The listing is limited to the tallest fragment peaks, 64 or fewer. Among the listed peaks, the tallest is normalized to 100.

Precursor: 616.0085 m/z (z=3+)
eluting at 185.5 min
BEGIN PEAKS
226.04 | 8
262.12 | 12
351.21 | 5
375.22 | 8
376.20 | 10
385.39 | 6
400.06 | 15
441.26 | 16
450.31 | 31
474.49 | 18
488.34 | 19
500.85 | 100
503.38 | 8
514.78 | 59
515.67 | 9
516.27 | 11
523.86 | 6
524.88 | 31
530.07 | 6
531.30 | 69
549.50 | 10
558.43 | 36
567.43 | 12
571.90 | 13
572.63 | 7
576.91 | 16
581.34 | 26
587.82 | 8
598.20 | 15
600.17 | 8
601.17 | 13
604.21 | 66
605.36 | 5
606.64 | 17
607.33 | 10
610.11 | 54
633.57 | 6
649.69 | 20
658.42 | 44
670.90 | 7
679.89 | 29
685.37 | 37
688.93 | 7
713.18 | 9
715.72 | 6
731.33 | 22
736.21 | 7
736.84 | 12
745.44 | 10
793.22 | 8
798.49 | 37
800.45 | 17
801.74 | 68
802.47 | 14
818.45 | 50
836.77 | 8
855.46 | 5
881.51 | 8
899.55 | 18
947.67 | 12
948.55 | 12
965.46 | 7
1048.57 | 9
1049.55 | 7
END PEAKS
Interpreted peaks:
ion	m/z
y2+	262.12
y3+	375.22
b7++	441.26
y4+	488.34
a3+	503.38
b8++	514.78
y9++	524.88
b3+	531.30
b9-H2O++	549.50
b9++	558.43
y10++	581.34
y12++	658.42
b11-H2O++	670.90
b11++	679.89
b5+	685.37
y6+	731.33
b13++	793.22
b6+	798.49
y7-H2O+	800.45
y7+	818.45
b7+	881.51
y8+	965.46
y9+	1048.57
y9+ isotope	1049.55
Plausible peptides:
  [+229.1629]-GLMPGLT[-18.0106]FSNELISR (leaning)
  [+229.1629]-GLMPGLTFS[-18.0106]NELISR (doubtful)
The fragments leave the site open.
Precursor neutral mass: 1845.004 Da

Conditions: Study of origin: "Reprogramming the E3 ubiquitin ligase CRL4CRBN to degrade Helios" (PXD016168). Source species: Homo sapiens. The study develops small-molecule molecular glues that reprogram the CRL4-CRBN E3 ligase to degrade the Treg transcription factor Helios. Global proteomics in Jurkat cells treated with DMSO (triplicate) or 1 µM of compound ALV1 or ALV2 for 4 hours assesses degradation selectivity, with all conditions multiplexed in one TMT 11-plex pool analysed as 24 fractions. Peptides were produced with trypsin as the protease. Instrument: Orbitrap Fusion Lumos, CID. The fragment scans are low resolution (about ±0.5 m/z).